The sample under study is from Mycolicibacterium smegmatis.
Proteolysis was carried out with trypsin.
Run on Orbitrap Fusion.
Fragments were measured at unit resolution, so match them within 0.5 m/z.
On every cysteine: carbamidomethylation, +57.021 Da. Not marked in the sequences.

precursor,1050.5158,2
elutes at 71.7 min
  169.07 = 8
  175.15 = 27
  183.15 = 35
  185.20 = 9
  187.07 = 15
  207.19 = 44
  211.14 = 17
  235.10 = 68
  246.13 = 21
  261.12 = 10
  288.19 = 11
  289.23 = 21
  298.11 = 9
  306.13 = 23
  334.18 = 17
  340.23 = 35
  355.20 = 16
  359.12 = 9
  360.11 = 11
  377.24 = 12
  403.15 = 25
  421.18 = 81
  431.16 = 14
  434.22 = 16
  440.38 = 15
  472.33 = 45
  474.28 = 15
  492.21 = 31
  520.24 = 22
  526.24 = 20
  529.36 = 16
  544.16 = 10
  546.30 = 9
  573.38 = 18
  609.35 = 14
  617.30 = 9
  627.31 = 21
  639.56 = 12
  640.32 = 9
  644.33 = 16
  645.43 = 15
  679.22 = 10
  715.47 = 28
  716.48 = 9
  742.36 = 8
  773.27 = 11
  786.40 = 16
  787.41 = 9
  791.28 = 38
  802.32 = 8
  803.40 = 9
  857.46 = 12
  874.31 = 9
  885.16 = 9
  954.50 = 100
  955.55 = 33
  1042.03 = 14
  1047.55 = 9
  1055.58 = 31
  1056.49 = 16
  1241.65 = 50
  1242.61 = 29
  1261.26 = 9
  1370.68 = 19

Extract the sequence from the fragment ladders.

Precursor m/z 1050.5158 at 2+ works out to 2099.017 Da neutral mass.

The y-ion series, read from the C-terminus, with a start of 19.018 (water plus a proton):
y1 175.15: +156.13 = R
y2 246.13: +70.98 = A
y4 472.33: +226.20 = a gap, perhaps E + P, or L/I + L/I
y5 573.38: +101.05 = T
y6 644.33: +70.95 = A
y7 715.47: +71.14 = A
y8 786.40: +70.93 = A
y9 857.46: +71.06 = A
y10 954.50: +97.04 = P
y11 1055.58: +101.08 = T
y? 1241.65: +186.07 = a gap, perhaps W, or A + D, or E + G, or S + V
y? 1370.68: +129.03 = E
The whole peptide (MH+) lies 729.34 above the last y ion, matching a gap of unknown composition

From a start of one proton (1.007), the b ions read from the N-terminal end:
b2 235.10: +234.09 = a gap, perhaps A + Y, or F + S, or H + P, or M(+15.99) + S
b3 306.13: +71.03 = A
b4 421.18: +115.05 = D
b5 520.24: +99.06 = V
b6 617.30: +97.06 = P

Given the precursor mass, the b ion at 617.30 and the y ion at 1370.68 break bonds that are 113.05 apart: L/I

Together the steps give [234.09 Da]ADVPLE[186.07 Da]TPAAAAT[226.20 Da]AR, with each open stretch written as its mass. L = Leu or Ile.

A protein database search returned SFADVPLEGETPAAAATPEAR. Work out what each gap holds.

SF weighs 234.100, for the gap of 234.09.
GE weighs 186.064, for the gap of 186.07.
PE weighs 226.095, for the gap of 226.20.
Whole peptide: calculated 2099.017 Da, measured 2099.017.

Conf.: 99%
Explained peaks:
y1 +R	175.15
y2 +A	246.13
y4 +PE	472.33
y5 +T	573.38
y6 +A	644.33
y7 +A	715.47
y8 +A	786.40
y9 +A	857.46
y10 +P	954.50
y11 +T	1055.58
y13 +GE	1241.65
y14 +E	1370.68
y15++ +L	742.36
y16++ +P	791.28
b2 +SF	235.10
b3 +A	306.13
b4 +D	421.18
b5 +V	520.24
b6 +P	617.30
y6-NH3	627.31
b3-H2O	288.19
b4-H2O	403.15
a2	207.19
a5	492.21
y7 13C	716.48
y8 13C	787.41
y10 13C	955.55
y11 13C	1056.49
y13 13C	1242.61